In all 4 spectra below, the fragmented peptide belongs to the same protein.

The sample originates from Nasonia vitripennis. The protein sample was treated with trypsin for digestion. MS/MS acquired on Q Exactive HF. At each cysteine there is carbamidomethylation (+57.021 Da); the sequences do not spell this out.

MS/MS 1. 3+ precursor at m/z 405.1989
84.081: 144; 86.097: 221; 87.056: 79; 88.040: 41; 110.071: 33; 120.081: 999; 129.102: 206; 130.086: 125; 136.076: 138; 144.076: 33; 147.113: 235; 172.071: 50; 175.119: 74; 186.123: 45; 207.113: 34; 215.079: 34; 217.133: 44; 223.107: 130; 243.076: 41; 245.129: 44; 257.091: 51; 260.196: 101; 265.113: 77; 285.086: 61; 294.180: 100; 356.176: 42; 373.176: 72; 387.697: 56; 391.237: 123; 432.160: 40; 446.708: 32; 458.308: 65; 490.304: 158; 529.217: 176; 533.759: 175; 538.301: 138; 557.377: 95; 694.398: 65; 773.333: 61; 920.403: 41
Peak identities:
84.081: Imm-K-NH3
88.040: Imm-D
120.081: Imm-F
129.102: y1-H2O
130.086: y1-NH3
147.113: y1
217.133: a2
245.129: b2
294.180: y2
356.176: y8+++
529.217: int PCRD
533.759: y8++
538.301: y4
773.333: b6
920.403: b7
ID: FPCRDPFFK, probability 0.99

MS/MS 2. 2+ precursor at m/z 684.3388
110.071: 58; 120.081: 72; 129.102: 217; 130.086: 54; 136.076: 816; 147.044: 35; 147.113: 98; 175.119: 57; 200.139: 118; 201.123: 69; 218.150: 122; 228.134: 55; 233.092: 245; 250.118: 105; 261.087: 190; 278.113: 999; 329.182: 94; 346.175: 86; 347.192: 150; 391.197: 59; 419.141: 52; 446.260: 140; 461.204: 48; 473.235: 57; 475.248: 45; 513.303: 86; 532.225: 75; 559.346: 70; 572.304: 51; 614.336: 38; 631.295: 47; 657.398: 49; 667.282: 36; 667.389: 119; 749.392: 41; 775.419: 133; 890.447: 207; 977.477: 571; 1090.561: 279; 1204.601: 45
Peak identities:
129.102: y1-H2O
130.086: y1-NH3
136.076: Imm-Y
147.113: y1
200.139: y2-H2O
201.123: y2-NH3
218.150: y2
228.134: int NI
250.118: a2
261.087: b2-NH3
278.113: b2
329.182: y3-H2O
347.192: y3
391.197: b3
419.141: int SDSE
446.260: y4
461.204: b4-NH3
559.346: y5
775.419: y7
890.447: y8
977.477: y9
1090.561: y10
1204.601: y11
ID: YNISDSEIVEAK, probability 0.99

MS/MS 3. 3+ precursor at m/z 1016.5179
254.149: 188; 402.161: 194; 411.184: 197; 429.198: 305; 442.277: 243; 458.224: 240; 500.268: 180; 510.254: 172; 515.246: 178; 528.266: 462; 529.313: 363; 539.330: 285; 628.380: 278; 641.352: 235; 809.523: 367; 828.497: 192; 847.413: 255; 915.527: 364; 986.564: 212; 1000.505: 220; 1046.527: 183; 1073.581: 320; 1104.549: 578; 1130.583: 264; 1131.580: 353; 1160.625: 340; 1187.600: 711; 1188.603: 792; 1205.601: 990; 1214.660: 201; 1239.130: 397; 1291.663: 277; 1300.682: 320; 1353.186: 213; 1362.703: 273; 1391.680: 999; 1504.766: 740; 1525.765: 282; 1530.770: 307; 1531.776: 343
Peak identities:
254.149: b3-H2O
442.277: y4
458.224: b5
529.313: y5
628.380: y6
828.497: y8
915.527: y9
986.564: y10
1046.527: y21++
1131.580: y23++
1160.625: y12
1188.603: y24++
1239.130: y25++
1291.663: y13
1353.186: y27++
1362.703: y14
1391.680: b15-H2O
1504.766: b16-H2O
1525.765: y15
ID: ISAADLTNGITSAGHLYAMSSASSLVSPVAR, probability 0.99

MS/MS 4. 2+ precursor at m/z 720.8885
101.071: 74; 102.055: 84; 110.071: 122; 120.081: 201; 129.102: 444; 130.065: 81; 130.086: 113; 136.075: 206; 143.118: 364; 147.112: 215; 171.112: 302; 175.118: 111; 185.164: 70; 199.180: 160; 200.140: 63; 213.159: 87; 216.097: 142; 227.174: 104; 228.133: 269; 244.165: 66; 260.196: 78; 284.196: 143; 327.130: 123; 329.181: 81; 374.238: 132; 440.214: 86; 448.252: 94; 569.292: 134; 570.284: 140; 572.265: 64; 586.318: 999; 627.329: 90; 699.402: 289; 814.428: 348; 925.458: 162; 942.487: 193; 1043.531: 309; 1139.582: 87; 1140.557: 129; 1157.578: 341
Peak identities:
101.071: Imm-Q
129.102: y1-H2O
130.086: y1-NH3
143.118: a2
147.112: y1
171.112: b2
199.180: int II-CO
200.140: int IN-CO
216.097: int NT
227.174: int II
228.133: int IN
260.196: y2
284.196: b3
327.130: int PDN
329.181: int INT
374.238: y3
440.214: int LPDN
569.292: y5-NH3
570.284: y10-H2O++
586.318: y5
699.402: y6
814.428: y7
925.458: y8-NH3
942.487: y8
1043.531: y9
1140.557: y10-NH3
1157.578: y10
ID: GIINTQDLPDNLK, probability 0.99

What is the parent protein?
Presequence protease, mitochondrial (A0A7M7PZH9).

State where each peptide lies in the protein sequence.
FPCRDPFFK (127-135), GIINTQDLPDNLK (610-622), ISAADLTNGITSAGHLYAMSSASSLVSPVAR (715-745), YNISDSEIVEAK (927-938).

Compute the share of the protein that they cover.
Coverage 6% (65/1035 residues).